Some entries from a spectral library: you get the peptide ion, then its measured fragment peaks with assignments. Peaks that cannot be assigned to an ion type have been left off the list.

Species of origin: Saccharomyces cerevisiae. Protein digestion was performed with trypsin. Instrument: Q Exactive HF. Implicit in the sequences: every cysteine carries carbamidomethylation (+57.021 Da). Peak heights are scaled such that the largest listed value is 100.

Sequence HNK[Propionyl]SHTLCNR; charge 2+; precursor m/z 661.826
110.072 17 imm(H)
175.119 10 y1
235.082 12 b2-NH3
252.109 34 b2
289.162 2 y2
299.172 4 int. NK[Propionyl]
418.218 23 b3-H2O
419.208 4 b3-NH3
432.164 2 y3-NH3
436.233 8 b3
449.193 4 y3
495.264 2 a4
505.255 2 b4-H2O
523.264 4 b4
562.275 11 y4
652.809 4 p-H2O^2
800.386 29 y6
869.405 4 y7-H2O
887.414 60 y7
1054.522 3 y8-NH3
1071.534 65 y8
1168.557 5 y9-NH3
1185.589 56 y9
1322.638 100 p
How sure: 90%